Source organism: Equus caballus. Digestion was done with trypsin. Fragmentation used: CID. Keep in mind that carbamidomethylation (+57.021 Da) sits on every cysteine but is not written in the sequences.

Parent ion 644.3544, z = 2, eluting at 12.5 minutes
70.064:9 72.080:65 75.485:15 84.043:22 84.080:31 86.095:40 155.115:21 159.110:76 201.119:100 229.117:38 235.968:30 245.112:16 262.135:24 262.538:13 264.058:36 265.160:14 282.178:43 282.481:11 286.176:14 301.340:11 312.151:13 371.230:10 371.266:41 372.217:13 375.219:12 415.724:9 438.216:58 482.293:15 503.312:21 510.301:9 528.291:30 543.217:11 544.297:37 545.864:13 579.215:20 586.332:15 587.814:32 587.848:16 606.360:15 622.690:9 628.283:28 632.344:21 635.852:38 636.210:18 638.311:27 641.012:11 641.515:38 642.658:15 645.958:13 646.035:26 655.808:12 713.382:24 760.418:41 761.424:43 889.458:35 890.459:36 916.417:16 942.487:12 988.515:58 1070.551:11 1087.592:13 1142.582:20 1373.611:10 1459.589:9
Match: LSVVEQEKIDK (leaning) or ISVVEQEKIDK (doubtful)
Neutral mass: 1286.694 Da
Matched peaks for the first candidate: 262.135 -> y2; 375.219 -> y3; 503.312 -> y4; 632.344 -> y5; 760.418 -> y6; 889.458 -> y7; 988.515 -> y8; 1087.592 -> y9; 544.297 -> y9^2; 587.814 -> y10^2; 201.119 -> b2; 528.291 -> b5; 245.112 -> y2-NH3; 1070.551 -> y9-NH3; 282.178 -> b3-H2O; 510.301 -> b5-H2O; 635.852 -> precursor-NH3^2; 72.080 -> imm. V; 84.043 -> imm. E-H2O; 84.080 -> imm. K-NH3; 86.095 -> imm. L/I; 890.459 -> y7+i